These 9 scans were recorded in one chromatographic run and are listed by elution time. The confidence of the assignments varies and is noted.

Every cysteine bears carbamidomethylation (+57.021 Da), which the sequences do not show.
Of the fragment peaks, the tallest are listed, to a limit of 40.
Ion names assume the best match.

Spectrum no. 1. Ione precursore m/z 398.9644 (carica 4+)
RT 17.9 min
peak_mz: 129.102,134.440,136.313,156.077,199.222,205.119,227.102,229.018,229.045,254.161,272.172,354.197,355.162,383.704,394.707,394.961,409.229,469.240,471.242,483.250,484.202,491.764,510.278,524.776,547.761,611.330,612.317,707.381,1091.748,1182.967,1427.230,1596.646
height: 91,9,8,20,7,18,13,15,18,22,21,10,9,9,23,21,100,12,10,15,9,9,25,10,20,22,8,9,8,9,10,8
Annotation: y1 = 156.077, y3 = 409.229, y3(2+) = 205.119, y4 = 510.278, y5 = 611.330, y9(2+) = 547.761, b8(2+) = 491.764, b8-17(2+) = 483.250, precursor-17(4+) = 394.707, PE internal = 227.102, PR internal = 254.161, PEQ internal = 355.162, PEQE internal = 484.202, precursor-17(4+) iso1 = 394.961
What it could be:
#1 KELKPEQETTPRH, probability 90%
Error: -2.1 ppm | Protein: Band 4.1-like protein 1 (EPB41L1, Q9H4G0)

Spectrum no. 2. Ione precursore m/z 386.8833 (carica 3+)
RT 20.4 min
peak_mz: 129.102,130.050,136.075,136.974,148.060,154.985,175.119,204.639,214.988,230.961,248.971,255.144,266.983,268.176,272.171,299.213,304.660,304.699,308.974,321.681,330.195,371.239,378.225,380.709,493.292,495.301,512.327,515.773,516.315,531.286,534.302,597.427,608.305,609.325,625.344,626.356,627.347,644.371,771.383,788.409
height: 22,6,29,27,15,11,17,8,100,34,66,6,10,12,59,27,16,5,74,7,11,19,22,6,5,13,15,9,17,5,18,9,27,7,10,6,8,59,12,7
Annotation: y1 = 175.119, y2 = 272.171, y3 = 371.239, y4 = 534.302, y9(2+) = 515.773, b6 = 625.344, b7 = 788.409, y2-17 = 255.144, b2-17 = 268.176, b5-17 = 493.292, b6-17(2+) = 304.660, b7-17 = 771.383, Y immonium = 136.075
What it could be:
#1 KRPAGDYVPR, probability 99%
Error: -2.1 ppm | Protein: Transcription elongation factor A protein-like 6 (TCEAL6, Q6IPX3)

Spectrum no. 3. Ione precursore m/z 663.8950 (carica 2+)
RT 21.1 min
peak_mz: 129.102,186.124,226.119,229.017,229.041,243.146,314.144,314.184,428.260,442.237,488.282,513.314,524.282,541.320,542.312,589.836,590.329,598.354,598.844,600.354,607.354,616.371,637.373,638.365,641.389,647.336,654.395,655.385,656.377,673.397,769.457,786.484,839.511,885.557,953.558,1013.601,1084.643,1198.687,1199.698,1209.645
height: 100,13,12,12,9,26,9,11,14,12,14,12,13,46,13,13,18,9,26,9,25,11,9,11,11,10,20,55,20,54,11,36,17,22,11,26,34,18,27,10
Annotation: y5 = 488.282, y6 = 616.371, y7 = 673.397, y8 = 786.484, y9 = 885.557, y11 = 1013.601, y12 = 1084.643, y13 = 1198.687, b2 = 243.146, b3 = 314.184, b5 = 442.237, b6 = 541.320, b7 = 654.395, b9 = 839.511, b11 = 953.558, b13(2+) = 598.354, y7-17 = 656.377, y8-17 = 769.457, b2-17 = 226.119, b6-17 = 524.282, b7-17 = 637.373, b13-17(2+) = 589.836, a6 = 513.314, precursor-17(2+) = 655.385, GK internal = 186.124, NAGA internal = 314.144, y13 iso1 = 1199.698
What it could be:
#1 KNAGAVIGKGGKNI, probability 99%
Error: -1.9 ppm | Protein: Heterogeneous nuclear ribonucleoprotein K (HNRNPK, P61978)

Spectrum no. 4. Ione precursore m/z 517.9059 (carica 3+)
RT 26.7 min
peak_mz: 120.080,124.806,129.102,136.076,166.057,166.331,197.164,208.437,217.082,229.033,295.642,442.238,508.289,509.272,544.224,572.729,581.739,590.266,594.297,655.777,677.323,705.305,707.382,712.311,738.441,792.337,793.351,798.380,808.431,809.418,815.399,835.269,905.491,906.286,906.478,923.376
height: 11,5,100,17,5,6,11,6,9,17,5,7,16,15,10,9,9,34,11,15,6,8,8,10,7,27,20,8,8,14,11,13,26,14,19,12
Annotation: y4 = 590.266, y4(2+) = 295.642, y5 = 705.305, y6 = 792.337, y7 = 923.376, y10(2+) = 655.777, y11(2+) = 712.311, y9-17(2+) = 581.739, Y immonium = 136.076
What it could be:
#1 KIMQQMSDHRYD, probability 99%
Error: -0.7 ppm | Protein: N(G),N(G)-dimethylarginine dimethylaminohydrolase 1 (DDAH1, O94760)

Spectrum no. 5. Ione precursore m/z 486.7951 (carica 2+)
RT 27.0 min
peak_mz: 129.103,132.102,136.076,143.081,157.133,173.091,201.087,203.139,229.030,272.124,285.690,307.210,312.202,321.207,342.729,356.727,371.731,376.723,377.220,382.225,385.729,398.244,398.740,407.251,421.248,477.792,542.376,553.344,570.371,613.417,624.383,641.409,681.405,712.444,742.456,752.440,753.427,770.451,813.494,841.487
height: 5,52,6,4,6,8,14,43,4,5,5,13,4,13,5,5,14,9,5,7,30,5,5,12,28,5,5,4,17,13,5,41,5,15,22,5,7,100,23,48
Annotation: y1 = 132.102, y2 = 203.139, b5 = 570.371, b5(2+) = 285.690, b6 = 641.409, b6(2+) = 321.207, b7 = 770.451, b7(2+) = 385.729, b8 = 841.487, b8(2+) = 421.248, b5-17 = 553.344, b6-17 = 624.383, b6-18(2+) = 312.202, b7-18 = 752.440, b7-17 = 753.427, b7-18(2+) = 376.723, b7-17(2+) = 377.220, a5 = 542.376, a6 = 613.417, a7 = 742.456, a8 = 813.494, precursor-18(2+) = 477.792, AA internal = 143.081, TA internal = 173.091, AE internal = 201.087, AAE internal = 272.124
What it could be:
#1 KRITAAEAL, probability 99%
Error: -0.8 ppm | Protein: Calcium/calmodulin-dependent protein kinase type II subunit alpha (CAMK2A, Q9UQM7)

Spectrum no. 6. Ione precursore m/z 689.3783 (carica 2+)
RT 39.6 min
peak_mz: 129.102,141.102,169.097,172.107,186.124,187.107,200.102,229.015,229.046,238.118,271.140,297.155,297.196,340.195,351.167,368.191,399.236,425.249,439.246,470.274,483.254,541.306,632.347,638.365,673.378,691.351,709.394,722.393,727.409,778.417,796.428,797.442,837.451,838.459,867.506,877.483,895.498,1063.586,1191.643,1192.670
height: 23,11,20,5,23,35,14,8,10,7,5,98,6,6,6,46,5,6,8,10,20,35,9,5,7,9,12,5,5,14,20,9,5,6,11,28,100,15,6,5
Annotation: y2 = 187.107, y5 = 483.254, y9 = 837.451, b4 = 399.236, b5 = 470.274, b6 = 541.306, b7 = 638.365, b8 = 709.394, b9 = 796.428, b10 = 895.498, b12 = 1063.586, b13 = 1191.643, y2-18 = 169.097, y3-18 = 297.155, y4-18 = 368.191, b9-18 = 778.417, b10-18 = 877.483, b10-18(2+) = 439.246, a10 = 867.506, AQ-28 internal = 172.107, AQ internal = 200.102, AQA internal = 271.140
What it could be:
#1 KAQAAAPASVPAQAP, probability 99%
Error: +0.6 ppm | Protein: Large ribosomal subunit protein eL29 (RPL29, P47914)

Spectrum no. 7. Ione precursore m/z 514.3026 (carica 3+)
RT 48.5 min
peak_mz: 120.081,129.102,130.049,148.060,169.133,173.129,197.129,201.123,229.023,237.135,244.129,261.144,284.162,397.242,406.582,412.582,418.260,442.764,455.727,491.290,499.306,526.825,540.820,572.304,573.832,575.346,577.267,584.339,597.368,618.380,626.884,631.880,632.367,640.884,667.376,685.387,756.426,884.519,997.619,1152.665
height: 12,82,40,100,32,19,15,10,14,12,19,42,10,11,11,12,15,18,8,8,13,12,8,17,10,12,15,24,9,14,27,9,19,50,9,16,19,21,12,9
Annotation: y1 = 148.060, y2 = 261.144, b2 = 244.129, b5 = 572.304, b6 = 685.387, b7 = 756.426, b8 = 884.519, b8(2+) = 442.764, b9(2+) = 491.290, b10(2+) = 540.820, b11(2+) = 584.339, b12(2+) = 640.884, y1-18 = 130.049, b6-18 = 667.376, b12-18(2+) = 631.880, b12-17(2+) = 632.367, PV-28 internal = 169.133, SL-28 internal = 173.129, PV internal = 197.129, SL internal = 201.123, PVS internal = 284.162, PVSL internal = 397.242
What it could be:
#1 KDEAKIAKPVSLLE, probability 99%
Error: -0.8 ppm | Protein: Myc box-dependent-interacting protein 1 (BIN1, O00499)

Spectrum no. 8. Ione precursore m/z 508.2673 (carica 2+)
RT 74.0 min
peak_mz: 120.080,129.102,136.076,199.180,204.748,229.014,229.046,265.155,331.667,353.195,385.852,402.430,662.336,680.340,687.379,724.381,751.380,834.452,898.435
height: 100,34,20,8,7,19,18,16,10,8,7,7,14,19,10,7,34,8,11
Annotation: y2 = 265.155, y6 = 724.381, b5 = 680.340, b6 = 751.380, b7 = 898.435, b5-18 = 662.336, b5-18(2+) = 331.667, b6-64 = 687.379, b7-64 = 834.452, F immonium = 120.080, Y immonium = 136.076
What it could be:
#1 KYQM(ox)LAFV, probability 40%
#2 KLGFM(ox)SAFV, probability 40%
#3 something unlisted, probability 20%
The fragments do not clearly separate these candidates.

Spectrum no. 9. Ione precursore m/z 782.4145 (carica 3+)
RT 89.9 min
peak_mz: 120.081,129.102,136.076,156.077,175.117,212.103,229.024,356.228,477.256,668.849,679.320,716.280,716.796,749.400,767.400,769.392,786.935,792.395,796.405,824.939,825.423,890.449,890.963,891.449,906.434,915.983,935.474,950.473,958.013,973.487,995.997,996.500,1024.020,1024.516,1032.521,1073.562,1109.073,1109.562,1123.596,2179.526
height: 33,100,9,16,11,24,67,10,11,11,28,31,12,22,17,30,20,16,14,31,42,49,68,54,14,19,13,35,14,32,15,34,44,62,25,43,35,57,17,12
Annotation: y1 = 175.117, y12(2+) = 786.935, y14(2+) = 915.983, y15(2+) = 973.487, y16(2+) = 1024.020, y17(2+) = 1073.562, y18(2+) = 1109.073, F immonium = 120.081, Y immonium = 136.076, y16(2+) iso1 = 1024.516
What it could be:
#1 KAVTDEEPFLIFANRYYLR, probability 90%
Error: +0.0 ppm | Protein: Prolow-density lipoprotein receptor-related protein 1 (LRP1, Q07954)

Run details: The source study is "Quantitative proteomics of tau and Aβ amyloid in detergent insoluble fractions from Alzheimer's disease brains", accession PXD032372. The sample was taken from Homo sapiens. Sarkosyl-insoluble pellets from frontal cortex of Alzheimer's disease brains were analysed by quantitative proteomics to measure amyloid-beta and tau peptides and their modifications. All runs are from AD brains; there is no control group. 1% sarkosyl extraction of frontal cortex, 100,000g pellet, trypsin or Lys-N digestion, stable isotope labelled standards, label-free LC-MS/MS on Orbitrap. Conditions of this sample: material: frontal cortex; clinical group: Alzheimer's disease. The proteins were cleaved with Lys-N. Spectra were acquired by HCD fragmentation; the instrument was Orbitrap Eclipse.